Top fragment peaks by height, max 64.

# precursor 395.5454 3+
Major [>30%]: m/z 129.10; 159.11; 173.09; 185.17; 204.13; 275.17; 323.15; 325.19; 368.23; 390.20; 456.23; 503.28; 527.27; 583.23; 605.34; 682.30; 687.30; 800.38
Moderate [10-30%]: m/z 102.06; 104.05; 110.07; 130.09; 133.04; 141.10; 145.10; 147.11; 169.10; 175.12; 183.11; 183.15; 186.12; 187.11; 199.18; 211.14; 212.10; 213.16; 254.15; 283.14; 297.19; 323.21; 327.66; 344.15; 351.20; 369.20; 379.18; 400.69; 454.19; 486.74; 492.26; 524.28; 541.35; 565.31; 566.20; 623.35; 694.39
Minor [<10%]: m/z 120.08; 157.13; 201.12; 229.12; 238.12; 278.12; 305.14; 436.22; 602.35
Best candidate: LVTALC(+57.02)ASGHR 99%
PTMs: carbamidomethylation on C6; Monoisotopic mass: 1183.6132 Da; Matched intensity: 25%; Backbone bonds with an ion: 8 of 10; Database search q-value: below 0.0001; Source protein: Thymidylate kinase (Dtymk, P97930); Location: 26-36; Order not fixed by the main ion series: L1-V2, G9-H10
Fragment assignments: immonium H = 110.07, immonium C(cam) = 133.04, y1 = 175.12, a2 = 185.17, b2 = 213.16, y6^2 = 344.15, y3 = 369.20, y7^2 = 400.69, y8^2 = 436.22, y4 = 456.23, y9^2 = 486.74, y5 = 527.27, y6 = 687.30, y7 = 800.38
Apparently also in the isolation window: ANHMEVLDAGK/3 at m/z 395.53, with y1 = 147.11, y2 = 204.13, y3 = 275.17, b3 = 323.15, y4 = 390.20, b4 = 454.19, y5 = 503.28, b5 = 583.23, y6 = 602.35, b6 = 682.30

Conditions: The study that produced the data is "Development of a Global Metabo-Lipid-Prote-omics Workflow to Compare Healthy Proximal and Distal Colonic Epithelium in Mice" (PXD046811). The sample was prepared from Mus musculus. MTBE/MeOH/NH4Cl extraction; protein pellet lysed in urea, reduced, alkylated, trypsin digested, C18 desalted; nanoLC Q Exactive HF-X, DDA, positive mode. Digest: trypsin. Precursors were fragmented using HCD; instrument: Q Exactive HF-X.